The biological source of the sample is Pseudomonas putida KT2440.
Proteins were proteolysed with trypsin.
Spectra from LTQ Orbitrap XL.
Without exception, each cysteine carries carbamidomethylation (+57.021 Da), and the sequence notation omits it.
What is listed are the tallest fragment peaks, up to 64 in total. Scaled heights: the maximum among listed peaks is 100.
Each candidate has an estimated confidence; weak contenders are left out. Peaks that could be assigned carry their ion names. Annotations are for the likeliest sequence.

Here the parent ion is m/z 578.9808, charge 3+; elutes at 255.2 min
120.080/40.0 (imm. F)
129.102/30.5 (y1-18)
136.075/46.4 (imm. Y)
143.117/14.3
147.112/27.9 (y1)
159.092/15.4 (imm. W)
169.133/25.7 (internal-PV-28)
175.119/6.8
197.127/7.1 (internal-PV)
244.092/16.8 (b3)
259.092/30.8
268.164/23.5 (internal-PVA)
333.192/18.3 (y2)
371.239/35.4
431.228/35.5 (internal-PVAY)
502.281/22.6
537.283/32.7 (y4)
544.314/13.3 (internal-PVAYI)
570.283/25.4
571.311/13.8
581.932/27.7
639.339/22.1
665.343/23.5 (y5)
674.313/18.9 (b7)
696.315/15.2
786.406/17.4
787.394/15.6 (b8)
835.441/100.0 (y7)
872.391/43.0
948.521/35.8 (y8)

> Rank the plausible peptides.
- GGEPVAYILGLQGFWK (confidence 99%)

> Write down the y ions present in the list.
y1, y2, y4, y5, y7 and y8.

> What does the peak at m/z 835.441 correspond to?
m/z 835.441, ion y7, the last 7 residues (GLQGFWK), charge 1+.